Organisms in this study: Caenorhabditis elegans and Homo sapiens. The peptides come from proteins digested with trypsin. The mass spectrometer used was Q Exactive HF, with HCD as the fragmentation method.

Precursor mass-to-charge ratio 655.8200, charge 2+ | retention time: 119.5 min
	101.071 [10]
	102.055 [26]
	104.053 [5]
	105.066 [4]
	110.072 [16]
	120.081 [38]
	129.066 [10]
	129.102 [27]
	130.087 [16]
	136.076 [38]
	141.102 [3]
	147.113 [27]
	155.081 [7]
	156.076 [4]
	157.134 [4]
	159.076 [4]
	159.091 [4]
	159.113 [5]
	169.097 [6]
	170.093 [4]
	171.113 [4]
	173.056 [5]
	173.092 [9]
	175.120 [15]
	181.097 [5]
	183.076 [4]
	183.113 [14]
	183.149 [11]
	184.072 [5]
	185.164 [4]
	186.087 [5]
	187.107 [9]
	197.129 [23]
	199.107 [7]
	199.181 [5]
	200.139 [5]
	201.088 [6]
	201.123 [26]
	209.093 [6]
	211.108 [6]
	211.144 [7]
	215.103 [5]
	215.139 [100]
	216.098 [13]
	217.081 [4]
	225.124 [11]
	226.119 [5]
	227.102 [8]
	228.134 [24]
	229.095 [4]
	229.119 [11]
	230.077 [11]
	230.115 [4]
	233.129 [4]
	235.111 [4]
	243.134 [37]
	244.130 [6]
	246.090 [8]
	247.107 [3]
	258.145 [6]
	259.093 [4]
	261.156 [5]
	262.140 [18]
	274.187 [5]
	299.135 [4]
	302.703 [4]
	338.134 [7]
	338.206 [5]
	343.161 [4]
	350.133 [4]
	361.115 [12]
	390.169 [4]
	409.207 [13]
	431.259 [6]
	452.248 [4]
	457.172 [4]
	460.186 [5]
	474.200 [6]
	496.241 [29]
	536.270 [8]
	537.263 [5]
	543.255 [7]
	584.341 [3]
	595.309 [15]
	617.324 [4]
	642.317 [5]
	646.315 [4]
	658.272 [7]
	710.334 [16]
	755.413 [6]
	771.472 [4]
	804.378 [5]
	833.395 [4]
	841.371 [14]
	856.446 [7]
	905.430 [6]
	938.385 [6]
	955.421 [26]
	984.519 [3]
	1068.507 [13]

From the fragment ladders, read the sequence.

Given a precursor m/z of 655.8200 and a charge of 2+, the neutral mass equals 1309.625 Da.

y series read C-terminus first; origin at water plus a proton (19.018):
y1 147.113: +128.095 = K
y2 262.140: +115.027 = D
y3 409.207: +147.067 = F
y4 496.241: +87.034 = S
y5 595.309: +99.068 = V
y6 710.334: +115.025 = D
y7 841.371: +131.037 = M
y8 955.421: +114.050 = N
y9 1068.507: +113.086 = L/I
The whole peptide (MH+) lies 242.13 above the last y ion, matching a gap that fits E + L/I, or K + N (order open)

These singly charged ions give only part of the sequence: <gap 242.13>LNMDVSFDK. L stands for leucine or isoleucine, which have the same mass.

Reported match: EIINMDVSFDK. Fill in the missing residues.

242.13 = EI (calculated 242.127)
Peptide mass: 1309.622 Da (calculated).

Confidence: high, 99%
Marked peaks: 102.055 a(1), 104.053 M immonium, 120.081 F immonium, 129.102 y(1)-H2O, 130.087 y(1)-NH3, 147.113 y(1), 159.113 internal VS-CO, 169.097 internal VS-H2O, 187.107 internal VS, 200.139 internal IN-CO, 215.103 internal DV, 215.139 a(2), 225.124 b(2)-H2O, 228.134 internal IN, 243.134 b(2), 244.130 y(2)-H2O, 246.090 internal NM, 262.140 y(2), 338.206 b(3)-H2O, 350.133 internal SFD, 361.115 internal NMD, 409.207 y(3), 452.248 b(4)-H2O, 460.186 internal NMDV, 474.200 internal INMD, 496.241 y(4), 595.309 y(5), 710.334 y(6), 841.371 y(7), 938.385 y(8)-NH3, 955.421 y(8), 1068.507 y(9)